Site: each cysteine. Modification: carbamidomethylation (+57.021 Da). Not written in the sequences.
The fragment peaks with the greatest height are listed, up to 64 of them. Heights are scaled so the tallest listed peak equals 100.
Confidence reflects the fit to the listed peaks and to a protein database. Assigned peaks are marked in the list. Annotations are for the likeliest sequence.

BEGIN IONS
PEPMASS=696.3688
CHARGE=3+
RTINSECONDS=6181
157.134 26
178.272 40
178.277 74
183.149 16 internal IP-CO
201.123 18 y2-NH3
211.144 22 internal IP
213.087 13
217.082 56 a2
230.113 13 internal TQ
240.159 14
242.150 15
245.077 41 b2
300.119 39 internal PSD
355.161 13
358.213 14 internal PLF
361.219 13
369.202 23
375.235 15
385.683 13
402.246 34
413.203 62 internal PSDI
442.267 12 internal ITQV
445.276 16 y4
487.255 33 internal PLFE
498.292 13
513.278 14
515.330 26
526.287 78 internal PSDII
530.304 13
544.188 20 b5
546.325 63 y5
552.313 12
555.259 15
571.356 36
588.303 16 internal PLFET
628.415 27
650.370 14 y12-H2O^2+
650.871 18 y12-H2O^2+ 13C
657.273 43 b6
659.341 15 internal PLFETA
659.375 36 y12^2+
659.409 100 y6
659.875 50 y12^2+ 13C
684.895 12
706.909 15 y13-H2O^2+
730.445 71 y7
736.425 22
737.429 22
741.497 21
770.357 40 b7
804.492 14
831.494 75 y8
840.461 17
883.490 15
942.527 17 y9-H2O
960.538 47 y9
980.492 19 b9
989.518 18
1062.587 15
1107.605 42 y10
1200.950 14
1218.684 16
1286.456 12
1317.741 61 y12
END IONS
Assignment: DEPSDIIPLFETAITQVAK 0.99
Modifications: none
Elemental formula: C94H151N21O32
Monoisotopic mass: 2086.0834 Da
Backbone bonds with an ion: 11 of 18
From protein: Minichromosome maintenance protein 5 (MCM5, P29496)
Residues: 81-99
Organism: Saccharomyces cerevisiae
Neutral mass: 2086.085 Da

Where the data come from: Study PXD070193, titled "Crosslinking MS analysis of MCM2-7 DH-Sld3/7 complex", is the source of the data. organism=Saccharomyces cerevisiae. Sample conditions: run type: fraction series; material: purified MCM2-7 double hexamer-Sld3/Sld7 protein complex; treatment: BS3 crosslinking; dose: 5 mM BS3; extract: tryptic peptides, size exclusion enriched crosslinked peptides; fraction: SEC fraction 7. Digested with trypsin. MS instrument: Orbitrap Fusion Lumos.